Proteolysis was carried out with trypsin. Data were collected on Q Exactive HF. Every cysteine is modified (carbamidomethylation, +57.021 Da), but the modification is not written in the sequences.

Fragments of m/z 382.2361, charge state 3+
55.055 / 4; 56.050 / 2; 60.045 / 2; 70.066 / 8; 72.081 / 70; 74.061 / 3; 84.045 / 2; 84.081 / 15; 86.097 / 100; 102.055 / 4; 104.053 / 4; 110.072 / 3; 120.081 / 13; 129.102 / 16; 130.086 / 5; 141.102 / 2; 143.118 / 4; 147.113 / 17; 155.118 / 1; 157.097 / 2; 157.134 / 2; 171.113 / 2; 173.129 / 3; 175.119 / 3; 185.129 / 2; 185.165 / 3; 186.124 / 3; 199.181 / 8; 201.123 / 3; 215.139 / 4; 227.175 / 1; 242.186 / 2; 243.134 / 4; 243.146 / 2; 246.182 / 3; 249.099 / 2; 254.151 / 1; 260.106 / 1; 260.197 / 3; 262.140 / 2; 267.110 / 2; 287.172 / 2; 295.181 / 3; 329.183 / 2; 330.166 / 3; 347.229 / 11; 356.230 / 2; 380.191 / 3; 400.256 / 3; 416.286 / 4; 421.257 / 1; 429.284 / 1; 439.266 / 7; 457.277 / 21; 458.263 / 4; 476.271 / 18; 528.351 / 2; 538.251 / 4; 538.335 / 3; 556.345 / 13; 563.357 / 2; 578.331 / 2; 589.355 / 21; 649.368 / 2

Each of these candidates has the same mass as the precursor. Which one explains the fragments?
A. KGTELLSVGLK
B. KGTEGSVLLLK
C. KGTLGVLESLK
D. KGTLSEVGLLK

Final answer: C, KGTLGVLESLK. Matched b and y ions: 6 for A, 6 for B, 12 for C and 6 for D.

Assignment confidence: 99%
Annotated peaks:
* 147.113 = y1
* 74.061 = y1²⁺
* 260.197 = y2
* 347.229 = y3
* 476.271 = y4
* 589.355 = y5
* 295.181 = y5²⁺
* 186.124 = b2
* 287.172 = b3
* 400.256 = b4
* 457.277 = b5
* 556.345 = b6
* 129.102 = y1-H2O
* 130.086 = y1-NH3
* 242.186 = y2-H2O
* 458.263 = y4-H2O
* 421.257 = y8-NH3²⁺
* 439.266 = b5-H2O
* 538.335 = b6-H2O
* 429.284 = a5
* 528.351 = a6
* 143.118 = internal LG-CO
* 157.097 = internal GV
* 171.113 = internal LG
* 173.129 = internal SL-CO
* 201.123 = internal SL
* 215.139 = internal TL
* 243.134 = internal LE
* 329.183 = internal GTLG
* 330.166 = internal LES
* 60.045 = immonium S
* 72.081 = immonium V
* 84.045 = immonium E-H2O
* 84.081 = immonium K-NH3
* 86.097 = immonium L/I
* 102.055 = immonium E